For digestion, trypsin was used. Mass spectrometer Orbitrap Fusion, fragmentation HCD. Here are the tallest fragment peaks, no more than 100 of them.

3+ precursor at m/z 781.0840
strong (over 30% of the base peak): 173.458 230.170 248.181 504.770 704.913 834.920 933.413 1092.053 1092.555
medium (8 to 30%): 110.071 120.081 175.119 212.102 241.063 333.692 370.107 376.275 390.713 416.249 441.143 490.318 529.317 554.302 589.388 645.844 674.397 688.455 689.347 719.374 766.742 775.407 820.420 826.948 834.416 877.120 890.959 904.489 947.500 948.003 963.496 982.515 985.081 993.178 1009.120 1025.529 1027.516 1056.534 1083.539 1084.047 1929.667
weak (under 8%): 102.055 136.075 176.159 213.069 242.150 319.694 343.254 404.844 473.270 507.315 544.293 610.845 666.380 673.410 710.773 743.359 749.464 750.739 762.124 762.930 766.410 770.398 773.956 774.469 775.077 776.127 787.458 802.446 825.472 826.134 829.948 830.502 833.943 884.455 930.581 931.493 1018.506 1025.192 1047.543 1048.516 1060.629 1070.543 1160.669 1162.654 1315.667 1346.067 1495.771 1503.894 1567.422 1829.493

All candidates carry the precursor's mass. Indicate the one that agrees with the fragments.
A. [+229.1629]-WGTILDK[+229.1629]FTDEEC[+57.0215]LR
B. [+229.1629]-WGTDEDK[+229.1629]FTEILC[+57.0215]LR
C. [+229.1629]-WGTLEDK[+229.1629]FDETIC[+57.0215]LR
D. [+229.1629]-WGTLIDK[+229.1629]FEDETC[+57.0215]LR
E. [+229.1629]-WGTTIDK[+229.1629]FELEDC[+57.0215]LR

Candidate B: [+229.1629]-WGTDEDK[+229.1629]FTEILC[+57.0215]LR. The counts of b and y ions that match are 8 for A, 18 for B, 9 for C, 8 for D and 10 for E.

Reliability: near certain
Fragment annotation:
102.055  imm. E
120.081  imm. F
175.119  y1
230.170  intact tag
416.249  b1
473.270  b2
544.293  y4-NH3
645.844  b7++
674.397  y5
689.347  b4
704.913  y9++
719.374  b8++
775.077  prec-H2O+++
775.407  prec-NH3+++
826.948  y11++
834.416  b10++
834.920  b10++ M+1
884.455  y12++
890.959  b11++
904.489  y7
933.413  b6
947.500  b12++
948.003  b12++ M+1
963.496  y14++
1018.506  b13-H2O++
1027.516  b13++
1084.047  b14++